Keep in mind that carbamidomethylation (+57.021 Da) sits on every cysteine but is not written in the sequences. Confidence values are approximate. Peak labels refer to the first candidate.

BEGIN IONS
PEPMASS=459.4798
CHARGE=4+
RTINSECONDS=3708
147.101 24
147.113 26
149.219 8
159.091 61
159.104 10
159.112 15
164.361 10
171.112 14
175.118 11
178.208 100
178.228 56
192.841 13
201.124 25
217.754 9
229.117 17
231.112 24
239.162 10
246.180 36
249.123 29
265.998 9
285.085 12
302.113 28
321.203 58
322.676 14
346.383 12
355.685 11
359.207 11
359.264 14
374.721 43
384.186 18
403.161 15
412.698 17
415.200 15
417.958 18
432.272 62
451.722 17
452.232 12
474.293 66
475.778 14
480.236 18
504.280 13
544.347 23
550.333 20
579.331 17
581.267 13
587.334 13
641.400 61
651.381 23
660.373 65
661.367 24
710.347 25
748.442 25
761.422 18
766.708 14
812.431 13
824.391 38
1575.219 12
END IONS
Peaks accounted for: 147.11 is y_1+; 159.09 is immonium W; 246.18 is y_2+; 359.26 is y_3+; 403.16 is int. TWD; 412.70 is b_6++; 415.20 is int. WDI; 474.29 is y_4+; 660.37 is y_5+; 761.42 is y_6+; 824.39 is b_6+
Candidate: K[GG]THIDDYSTWDIVK
How sure: firm
Mods: a diglycine remnant of ubiquitin on K1 | Chemical formula: C82H123N21O27 | Calculated mass: 1833.8897 Da | Precursor error: +0.2 ppm | Share of listed intensity explained: 27% | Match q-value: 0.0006 | From protein: Palmitoyltransferase ZDHHC17 (ZDHHC17, Q8IUH5) | Location: 50-63 | Neutral mass: 1833.890 Da

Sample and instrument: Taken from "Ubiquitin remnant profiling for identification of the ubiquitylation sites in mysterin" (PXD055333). Organism of origin: Homo sapiens. Cleavage enzyme: trypsin. Fragment spectra were generated by HCD and measured on Orbitrap Fusion Lumos.